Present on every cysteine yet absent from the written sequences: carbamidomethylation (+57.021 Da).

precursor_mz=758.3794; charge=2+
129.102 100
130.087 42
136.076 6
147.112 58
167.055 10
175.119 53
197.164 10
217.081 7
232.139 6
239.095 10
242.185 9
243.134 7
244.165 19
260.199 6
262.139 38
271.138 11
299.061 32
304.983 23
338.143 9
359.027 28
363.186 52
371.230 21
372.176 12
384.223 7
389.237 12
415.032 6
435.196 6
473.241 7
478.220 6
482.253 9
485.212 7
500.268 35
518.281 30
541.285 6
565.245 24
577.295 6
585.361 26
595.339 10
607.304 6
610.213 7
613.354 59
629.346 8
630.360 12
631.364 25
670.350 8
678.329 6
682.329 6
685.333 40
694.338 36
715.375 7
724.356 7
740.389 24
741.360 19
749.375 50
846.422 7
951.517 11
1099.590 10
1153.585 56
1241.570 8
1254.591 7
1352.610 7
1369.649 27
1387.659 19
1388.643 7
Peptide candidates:
1) KGACPRPAISDTDK (0.99)
Mods: only the fixed ones; Precursor error: -4.5 ppm; Explained intensity: 50%; Cleavages seen: 10 of 13; Stretches of unproven order: G2-C4, P5-R6
Identified fragments: y1-H2O = 129.102; y1-NH3 = 130.087; y1 = 147.112; int DT = 217.081; y2 = 262.139; y3 = 363.186; y4 = 478.220; y10-H2O++ = 541.285; y5 = 565.245; b11++ = 577.295; b6 = 670.350; y6 = 678.329; b13++ = 685.333; y13++ = 694.338; y7 = 749.375; y8 = 846.422; b9 = 951.517; y10 = 1099.590; b11 = 1153.585; y11-H2O = 1241.570; b13-NH3 = 1352.610; b13 = 1369.649; y13 = 1387.659

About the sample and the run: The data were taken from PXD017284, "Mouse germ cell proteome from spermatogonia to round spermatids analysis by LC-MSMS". Origin (species): Mus musculus. Sample details: material: male germ cells; time: round spermatids; fraction: fraction 1. The peptides result from digestion with trypsin. Spectra were recorded on Q Exactive HF using HCD fragmentation.